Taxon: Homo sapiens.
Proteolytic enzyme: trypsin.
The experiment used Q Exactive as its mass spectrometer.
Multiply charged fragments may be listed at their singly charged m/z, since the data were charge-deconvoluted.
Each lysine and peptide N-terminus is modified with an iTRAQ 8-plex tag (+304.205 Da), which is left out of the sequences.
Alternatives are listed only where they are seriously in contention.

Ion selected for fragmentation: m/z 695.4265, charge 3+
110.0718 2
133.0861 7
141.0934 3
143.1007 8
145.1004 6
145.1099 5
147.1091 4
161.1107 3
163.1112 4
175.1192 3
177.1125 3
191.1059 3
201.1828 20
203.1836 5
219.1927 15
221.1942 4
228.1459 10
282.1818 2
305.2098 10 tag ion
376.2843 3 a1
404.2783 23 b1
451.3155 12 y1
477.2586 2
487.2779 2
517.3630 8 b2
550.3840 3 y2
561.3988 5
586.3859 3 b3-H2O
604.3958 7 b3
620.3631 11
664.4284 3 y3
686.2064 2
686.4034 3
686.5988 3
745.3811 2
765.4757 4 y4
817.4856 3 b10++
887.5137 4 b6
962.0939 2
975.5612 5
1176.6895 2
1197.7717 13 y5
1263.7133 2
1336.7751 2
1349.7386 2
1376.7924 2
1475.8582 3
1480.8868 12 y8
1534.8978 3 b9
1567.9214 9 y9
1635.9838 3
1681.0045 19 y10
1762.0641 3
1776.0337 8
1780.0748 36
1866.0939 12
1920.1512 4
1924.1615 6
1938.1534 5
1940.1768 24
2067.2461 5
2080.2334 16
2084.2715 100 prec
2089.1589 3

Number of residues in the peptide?
11 residues.

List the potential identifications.
VLSPADKTNVK
Probability correct: 0.99
Competing matches: n/a

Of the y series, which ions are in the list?
y1, y2, y3, y4, y5, y8, y9 and y10.

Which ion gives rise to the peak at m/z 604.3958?
The m/z 604.3958 peak is b3, meaning the first 3 residues (VLS), charge 1+.

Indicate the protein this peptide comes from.
Hemoglobin subunit alpha (HBA1, P69905), residues 2 to 12.